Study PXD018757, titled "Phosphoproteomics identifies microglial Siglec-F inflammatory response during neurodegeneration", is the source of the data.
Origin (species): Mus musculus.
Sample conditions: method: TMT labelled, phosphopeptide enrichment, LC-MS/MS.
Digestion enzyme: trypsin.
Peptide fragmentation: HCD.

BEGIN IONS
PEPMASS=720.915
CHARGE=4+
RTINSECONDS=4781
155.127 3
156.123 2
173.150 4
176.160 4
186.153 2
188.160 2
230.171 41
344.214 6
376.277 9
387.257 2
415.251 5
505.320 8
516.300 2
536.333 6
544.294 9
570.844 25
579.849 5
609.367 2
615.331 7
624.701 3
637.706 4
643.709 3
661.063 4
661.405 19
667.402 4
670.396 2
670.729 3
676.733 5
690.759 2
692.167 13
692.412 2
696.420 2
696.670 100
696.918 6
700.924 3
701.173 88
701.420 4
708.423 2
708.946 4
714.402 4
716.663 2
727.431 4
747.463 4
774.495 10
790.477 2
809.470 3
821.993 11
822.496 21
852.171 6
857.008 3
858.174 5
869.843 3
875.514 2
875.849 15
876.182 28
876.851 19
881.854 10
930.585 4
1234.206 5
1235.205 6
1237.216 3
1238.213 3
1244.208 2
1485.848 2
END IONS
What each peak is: 376.277 y1+ +K[TMT6plex], 505.320 y2+ +E, 661.405 y4+ +GV, 774.495 y5+ +L, 930.585 y7+ +GV, 708.946 y9++ +K[TMT6plex]E, 821.993 y11++ +PE, 344.214 b1+ +[TMT6plex]-N, 415.251 b2+ +A, 544.294 b3+ +E, 615.331 b4+ +A, 714.402 b5+ +V, 536.333 b6++ +K[TMT6plex], 570.844 b7-H3PO4++, 387.257 a2+, 516.300 a3+, 696.420 precursor-H3PO4++++, 716.663 precursor-NH3++++, 230.171 cleaved tag, 822.496 y11++ iso1
Proposed peptides:
  [TMT6plex]-NAEAVK[TMT6plex]S[Phospho]PEK[TMT6plex]EGVLGVEK[TMT6plex], probability 99%
Modified residues: a TMT 6/10/11-plex tag on the N-terminus, a TMT 6/10/11-plex tag on K6, phosphorylation on S7, a TMT 6/10/11-plex tag on K10 and a TMT 6/10/11-plex tag on K18
Monoisotopic mass: 2879.6181 Da
Matched intensity: 33%
Bonds covered: 13 of 17
Observed mass: 2879.631 Da